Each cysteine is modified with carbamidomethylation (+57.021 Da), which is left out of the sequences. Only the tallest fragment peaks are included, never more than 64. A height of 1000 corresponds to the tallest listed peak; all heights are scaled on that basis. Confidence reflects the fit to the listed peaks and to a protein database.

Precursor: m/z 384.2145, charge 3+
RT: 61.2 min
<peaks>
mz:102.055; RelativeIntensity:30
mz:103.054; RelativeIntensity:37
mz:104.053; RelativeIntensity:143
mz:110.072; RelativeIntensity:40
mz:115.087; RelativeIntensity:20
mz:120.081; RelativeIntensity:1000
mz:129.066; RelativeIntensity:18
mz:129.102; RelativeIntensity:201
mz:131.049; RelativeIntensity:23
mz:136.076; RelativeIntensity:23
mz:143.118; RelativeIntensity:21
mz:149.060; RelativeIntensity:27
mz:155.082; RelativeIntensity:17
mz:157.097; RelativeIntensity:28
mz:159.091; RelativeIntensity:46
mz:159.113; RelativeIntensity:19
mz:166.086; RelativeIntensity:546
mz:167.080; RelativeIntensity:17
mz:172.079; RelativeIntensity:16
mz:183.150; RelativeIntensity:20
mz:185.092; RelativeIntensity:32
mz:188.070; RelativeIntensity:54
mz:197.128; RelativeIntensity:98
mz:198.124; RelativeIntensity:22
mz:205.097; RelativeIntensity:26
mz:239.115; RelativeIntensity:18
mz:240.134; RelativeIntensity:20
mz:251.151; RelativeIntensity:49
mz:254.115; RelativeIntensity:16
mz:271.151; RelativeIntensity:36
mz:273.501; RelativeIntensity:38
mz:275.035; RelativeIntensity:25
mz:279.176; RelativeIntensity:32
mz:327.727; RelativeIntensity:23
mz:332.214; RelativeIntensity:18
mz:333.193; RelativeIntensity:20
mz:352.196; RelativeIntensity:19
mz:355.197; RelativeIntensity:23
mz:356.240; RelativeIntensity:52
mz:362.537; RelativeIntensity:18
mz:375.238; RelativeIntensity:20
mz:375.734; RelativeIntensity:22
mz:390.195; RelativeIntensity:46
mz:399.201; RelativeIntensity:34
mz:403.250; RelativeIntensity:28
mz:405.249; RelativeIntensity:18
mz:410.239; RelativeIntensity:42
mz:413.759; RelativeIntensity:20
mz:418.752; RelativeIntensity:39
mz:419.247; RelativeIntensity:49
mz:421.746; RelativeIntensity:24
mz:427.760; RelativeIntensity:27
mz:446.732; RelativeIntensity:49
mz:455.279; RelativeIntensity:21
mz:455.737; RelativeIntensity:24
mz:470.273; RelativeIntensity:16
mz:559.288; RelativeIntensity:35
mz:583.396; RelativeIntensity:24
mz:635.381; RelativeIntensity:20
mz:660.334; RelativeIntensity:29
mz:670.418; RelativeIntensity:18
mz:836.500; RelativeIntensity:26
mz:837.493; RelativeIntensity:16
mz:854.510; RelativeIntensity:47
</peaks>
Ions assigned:
ion	m/z
y1+ +F	166.086
b5+	583.396
b8+ +PSS	854.510
b8++	427.760
b6-NH3++	332.214
b7-H2O++	375.238
b7-NH3++	375.734
b8-H2O+	836.500
b8-NH3+	837.493
b8-H2O++	418.752
b8-NH3++	419.247
internal PS-CO	157.097
internal PS-H2O	167.080
internal PS	185.092
imm. M	104.053
imm. F	120.081
Proposed peptides: {"KVKINPSSMF": "90%"}
Modifications: none | Mass error: +0.0 ppm | Backbone bonds with an ion: 3 of 9 | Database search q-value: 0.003

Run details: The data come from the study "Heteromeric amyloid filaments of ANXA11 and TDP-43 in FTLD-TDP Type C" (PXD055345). Source organism: Homo sapiens. Experimental condition: material: prefrontal cortex, sarkosyl-insoluble filament extract; clinical group: FTLD-TDP type C; extract: sarkosyl-insoluble, chymotrypsin digest; fraction: 3. The digest was prepared with chymotrypsin. Instrument: Q Exactive Plus, HCD.